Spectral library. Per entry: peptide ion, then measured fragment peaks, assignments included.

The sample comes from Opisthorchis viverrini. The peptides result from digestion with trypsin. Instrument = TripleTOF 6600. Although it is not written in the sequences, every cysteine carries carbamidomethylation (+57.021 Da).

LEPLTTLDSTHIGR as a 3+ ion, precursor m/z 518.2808
159.108 (22), 173.123 (9) y3 2+, 183.153 (9), 187.109 (14), 215.137 (46) a2
232.149 (11) y2, 243.133 (34) b2, 244.149 (12), 385.188 (8), 415.263 (27)
431.571 (8), 437.571 (73) y12 3+, 445.116 (8), 500.272 (11) y9 2+, 500.757 (8)
508.315 (10), 529.357 (12), 530.333 (10), 547.332 (11), 646.856 (10) y12-H2O 2+
655.870 (38) y12 2+, 656.398 (9), 660.381 (25), 661.371 (6) b12 2+, 670.360 (15) y6
744.416 (5), 762.425 (12), 774.436 (8), 785.417 (12) y7, 823.429 (5)
839.532 (5), 848.467 (16), 849.458 (24), 850.437 (5), 855.435 (8)
889.508 (6), 898.450 (14), 898.480 (8) y8, 1017.582 (11), 1100.500 (6)
1100.562 (24) y10, 1100.596 (11), 1196.665 (5) y11-NH3, 1213.652 (14) y11, 1310.687 (100) y12
Estimated probability: 99%

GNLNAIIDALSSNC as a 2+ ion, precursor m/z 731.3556
133.059 (45), 133.087 (97), 155.071 (27), 172.072 (41) b2, 177.115 (27)
179.044 (27) y1, 233.165 (27), 263.109 (31), 293.087 (69) y2, 328.216 (27)
363.083 (28) y3-NH3, 367.168 (27), 380.129 (45) y3, 398.286 (31), 408.201 (41)
412.242 (31), 413.232 (42) internal-AIID, 425.227 (45), 450.135 (27) y4-NH3, 453.207 (27) b5-NH3
454.228 (31), 455.231 (31), 462.261 (31), 467.150 (100) y4, 470.231 (69) b5
482.235 (28), 495.250 (27), 521.267 (27), 548.276 (27), 549.262 (27)
555.327 (41) a6, 566.283 (84) b6-NH3, 566.319 (55), 580.238 (27) y5, 583.331 (41) b6
654.447 (27), 655.435 (28), 671.304 (27), 676.375 (28), 679.356 (27) b7-NH3
692.329 (31), 696.410 (62) b7, 711.383 (28), 741.374 (27), 766.311 (41) y7
769.420 (28), 863.362 (27), 865.416 (27) b9-NH3, 869.546 (31), 879.385 (55) y8
882.445 (31) b9, 893.383 (59), 898.435 (27), 938.520 (27), 977.525 (23) b10-H2O
1029.543 (27)
Estimated probability: 99%

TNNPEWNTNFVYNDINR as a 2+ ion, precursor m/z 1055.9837
159.093 (18) imm W, 175.110 (18), 177.150 (18), 216.102 (21) b2, 402.257 (18) y3
447.252 (18), 517.281 (18) y4, 539.237 (21), 631.342 (27), 690.245 (18)
690.380 (18), 725.316 (23) b6-NH3, 733.800 (18), 742.311 (18) b6, 777.373 (48) y6-NH3
794.373 (100) y6, 822.293 (26), 849.310 (15), 882.883 (18) y14-NH3 2+, 891.398 (37) y14 2+
893.454 (55) y7, 1003.532 (21), 1047.456 (27) p-NH3 2+, 1060.589 (22), 1154.537 (48) y9
1184.436 (18), 1255.597 (27) y10, 1342.783 (18), 1352.622 (18) y11-NH3, 1369.651 (100) y11
Estimated probability: 99%

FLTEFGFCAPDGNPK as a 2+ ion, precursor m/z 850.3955
120.084 (50) a1, 199.189 (33), 231.103 (59) internal-TE, 261.162 (51) b2, 262.150 (33)
316.151 (33), 326.176 (34), 344.178 (64), 362.205 (64) b3, 378.159 (33)
481.207 (33) internal-EFGF, 491.239 (33) b4, 627.311 (33) y6, 690.387 (33), 698.356 (100) y7
814.419 (28), 823.680 (33), 841.338 (34) y8-NH3, 858.313 (54), 858.398 (64) y8
964.778 (33), 1005.471 (83) y9, 1038.455 (34), 1055.429 (38) b9-H2O, 1062.478 (100) y10
1078.543 (33), 1126.556 (28), 1151.547 (50), 1391.708 (28), 1439.653 (67) y13
1646.853 (28)
Estimated probability: 99%

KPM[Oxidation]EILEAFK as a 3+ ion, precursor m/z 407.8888
136.083 (11), 147.116 (17) y1, 157.138 (17), 185.123 (22), 201.083 (11)
226.152 (17) b2, 243.143 (11), 245.114 (17), 256.159 (11), 277.123 (11)
294.163 (33), 304.182 (11) y5 2+, 365.229 (28) y3, 372.884 (33), 476.247 (28) y4-H2O
484.247 (16), 494.254 (78) y4, 494.273 (100), 502.240 (49) b4, 509.276 (24)
515.800 (10), 552.328 (13), 553.326 (18), 586.343 (11), 590.329 (11) y5-NH3
607.346 (68) y5, 615.321 (78) b5, 616.343 (13), 728.399 (22) b6, 859.446 (11)
1029.608 (35)
Estimated probability: 99%